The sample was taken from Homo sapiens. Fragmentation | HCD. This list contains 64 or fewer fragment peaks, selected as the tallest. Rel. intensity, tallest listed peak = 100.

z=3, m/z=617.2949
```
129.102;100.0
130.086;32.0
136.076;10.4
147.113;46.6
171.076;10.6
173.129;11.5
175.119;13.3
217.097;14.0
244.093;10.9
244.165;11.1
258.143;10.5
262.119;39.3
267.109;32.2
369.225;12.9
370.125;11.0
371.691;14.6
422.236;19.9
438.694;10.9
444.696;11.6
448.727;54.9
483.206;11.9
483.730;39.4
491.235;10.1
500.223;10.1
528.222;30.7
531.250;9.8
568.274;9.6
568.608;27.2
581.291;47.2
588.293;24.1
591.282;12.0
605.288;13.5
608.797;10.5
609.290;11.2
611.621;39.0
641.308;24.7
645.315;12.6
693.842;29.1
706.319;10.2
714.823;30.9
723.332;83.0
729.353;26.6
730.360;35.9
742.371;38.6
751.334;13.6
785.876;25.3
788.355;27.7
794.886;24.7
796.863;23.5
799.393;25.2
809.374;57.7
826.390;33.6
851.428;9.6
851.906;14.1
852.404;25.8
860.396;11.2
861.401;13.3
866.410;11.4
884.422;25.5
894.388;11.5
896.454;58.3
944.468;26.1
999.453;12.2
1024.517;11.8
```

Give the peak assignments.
{"y1 +K": 147.113, "y3 +FQ": 422.236, "y6 +GED": 723.332, "y7 +K": 851.428, "y8 2+ +D": 483.730, "y10 2+ +KD": 605.288, "y12 2+ +HI": 730.360, "y13 2+ +E": 794.886, "y14 2+ +N": 851.906, "y14 3+": 568.274, "b2 +FN": 262.119, "b4 +EH": 528.222, "b5 +I": 641.308, "b7 +KD": 884.422, "b8 +D": 999.453, "b8 2+": 500.223, "b12 2+": 714.823, "b13 2+ +F": 788.355, "y1-H2O": 129.102, "y1-NH3": 130.086, "y2-NH3": 258.143, "y13-H2O 2+": 785.876, "b7-H2O": 866.410, "b12-NH3 2+": 706.319, "prec-NH3 3+": 611.621, "int NE": 244.093, "int EH": 267.109, "y14 2+ 13C": 852.404}

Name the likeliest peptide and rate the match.
FNEHIKDDKGEDFQK [99%]